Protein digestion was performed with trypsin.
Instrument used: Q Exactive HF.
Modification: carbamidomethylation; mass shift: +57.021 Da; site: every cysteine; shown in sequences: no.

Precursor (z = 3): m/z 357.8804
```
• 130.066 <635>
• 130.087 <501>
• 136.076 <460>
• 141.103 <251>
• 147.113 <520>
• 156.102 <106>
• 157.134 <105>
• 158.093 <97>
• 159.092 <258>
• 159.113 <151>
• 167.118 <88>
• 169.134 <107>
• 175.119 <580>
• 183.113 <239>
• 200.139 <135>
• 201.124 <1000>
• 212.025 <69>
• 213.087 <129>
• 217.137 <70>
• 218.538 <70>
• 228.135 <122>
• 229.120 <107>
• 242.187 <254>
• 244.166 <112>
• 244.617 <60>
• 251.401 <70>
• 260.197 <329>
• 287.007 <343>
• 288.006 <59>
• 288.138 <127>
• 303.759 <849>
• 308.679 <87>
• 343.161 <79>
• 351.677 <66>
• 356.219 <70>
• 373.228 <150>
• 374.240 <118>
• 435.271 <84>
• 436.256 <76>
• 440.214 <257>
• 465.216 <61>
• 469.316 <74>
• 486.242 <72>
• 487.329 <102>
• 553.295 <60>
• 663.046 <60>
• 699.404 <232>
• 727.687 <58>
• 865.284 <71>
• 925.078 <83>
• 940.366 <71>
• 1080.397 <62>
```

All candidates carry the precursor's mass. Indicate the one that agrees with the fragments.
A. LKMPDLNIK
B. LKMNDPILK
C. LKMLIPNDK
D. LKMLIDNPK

A, which is LKMPDLNIK. Matches among the b and y ions: 8 for A, 5 for B, 4 for C and 5 for D.

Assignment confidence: confident, 99%
Peak identities:
ion	m/z
y1	147.113
y2	260.197
y3	374.240
y4	487.329
y4(2+)	244.166
y6	699.404
b2	242.187
b3	373.228
y1-NH3	130.087
y4-H2O	469.316
internal DLN	343.161
internal PDLN	440.214